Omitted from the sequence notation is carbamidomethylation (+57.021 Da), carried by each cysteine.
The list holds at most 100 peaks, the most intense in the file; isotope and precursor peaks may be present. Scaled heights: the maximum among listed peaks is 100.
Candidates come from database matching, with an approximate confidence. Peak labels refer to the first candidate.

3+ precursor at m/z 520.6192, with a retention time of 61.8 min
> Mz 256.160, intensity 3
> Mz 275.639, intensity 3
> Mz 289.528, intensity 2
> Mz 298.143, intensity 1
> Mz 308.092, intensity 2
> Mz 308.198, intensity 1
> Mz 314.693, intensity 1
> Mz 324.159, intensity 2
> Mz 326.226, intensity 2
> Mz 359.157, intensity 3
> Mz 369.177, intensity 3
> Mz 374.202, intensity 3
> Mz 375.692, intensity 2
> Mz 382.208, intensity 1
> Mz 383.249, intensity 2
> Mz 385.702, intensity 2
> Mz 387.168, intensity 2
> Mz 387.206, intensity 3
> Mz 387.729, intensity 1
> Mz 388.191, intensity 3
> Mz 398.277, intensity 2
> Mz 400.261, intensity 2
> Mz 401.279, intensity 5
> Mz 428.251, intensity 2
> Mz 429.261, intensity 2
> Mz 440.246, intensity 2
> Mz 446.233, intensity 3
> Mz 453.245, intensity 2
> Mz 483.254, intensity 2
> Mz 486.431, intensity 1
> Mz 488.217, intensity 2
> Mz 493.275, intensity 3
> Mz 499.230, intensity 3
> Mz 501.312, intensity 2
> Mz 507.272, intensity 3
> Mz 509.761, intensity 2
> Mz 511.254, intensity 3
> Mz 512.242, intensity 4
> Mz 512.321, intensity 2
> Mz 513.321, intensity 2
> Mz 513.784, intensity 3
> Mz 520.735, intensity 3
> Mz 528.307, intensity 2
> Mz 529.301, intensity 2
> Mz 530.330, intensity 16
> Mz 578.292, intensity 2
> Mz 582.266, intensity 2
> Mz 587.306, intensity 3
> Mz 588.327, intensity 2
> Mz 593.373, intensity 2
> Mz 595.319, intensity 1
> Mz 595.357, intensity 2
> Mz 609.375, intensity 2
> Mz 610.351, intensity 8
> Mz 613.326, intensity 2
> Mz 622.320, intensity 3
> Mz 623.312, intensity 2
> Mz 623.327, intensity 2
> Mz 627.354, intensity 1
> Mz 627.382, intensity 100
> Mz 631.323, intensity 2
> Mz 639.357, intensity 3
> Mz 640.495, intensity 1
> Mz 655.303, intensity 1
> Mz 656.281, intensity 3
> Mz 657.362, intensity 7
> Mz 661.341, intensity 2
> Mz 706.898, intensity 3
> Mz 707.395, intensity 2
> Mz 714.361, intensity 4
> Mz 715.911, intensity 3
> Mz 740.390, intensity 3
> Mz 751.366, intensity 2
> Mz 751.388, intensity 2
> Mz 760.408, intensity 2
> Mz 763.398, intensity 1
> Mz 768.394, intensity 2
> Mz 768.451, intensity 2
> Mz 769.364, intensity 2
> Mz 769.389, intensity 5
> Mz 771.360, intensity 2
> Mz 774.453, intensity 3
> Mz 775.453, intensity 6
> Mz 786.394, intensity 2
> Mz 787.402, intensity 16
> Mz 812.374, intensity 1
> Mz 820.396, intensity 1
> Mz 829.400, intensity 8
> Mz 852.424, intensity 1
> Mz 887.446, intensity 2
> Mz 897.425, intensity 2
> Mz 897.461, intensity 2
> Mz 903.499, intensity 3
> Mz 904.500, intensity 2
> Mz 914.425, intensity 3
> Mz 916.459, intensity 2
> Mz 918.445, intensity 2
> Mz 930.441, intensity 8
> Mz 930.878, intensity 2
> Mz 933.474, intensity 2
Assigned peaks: 401.28 is y3+ +ILR, 530.33 is y4+ +E, 627.38 is y5+ +P, 774.45 is y6+ +F, 387.73 is y6++, 903.50 is y7+ +E, 595.32 is y10++ +GTQ, 715.91 is y12++ +KL, 428.25 is b4+, 529.30 is b5+ +T, 657.36 is b6+ +Q, 786.39 is b7+ +E, 933.47 is b8+ +F, 512.32 is y4-H2O+, 609.38 is y5-H2O+, 610.35 is y5-NH3+, 507.27 is y8-H2O++, 706.90 is y12-H2O++, 639.36 is b6-H2O+, 768.39 is b7-H2O+, 769.36 is b7-NH3+, 916.46 is b8-NH3+, 359.16 is int TQE, 707.40 is y12-H2O++ M+1, 904.50 is y7+ M+1
Best hit: EKLGTQEFPEILR
Confidence: 99%
Calculated monoisotopic mass: 1558.8355 Da; Precursor mass error: +0.2 ppm; Bond coverage: 9 of 12; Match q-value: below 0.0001

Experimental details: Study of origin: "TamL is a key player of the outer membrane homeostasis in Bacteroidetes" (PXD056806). Source species: Flavobacterium johnsoniae. Digested with trypsin. Tandem mass spectra were obtained on timsTOF Pro.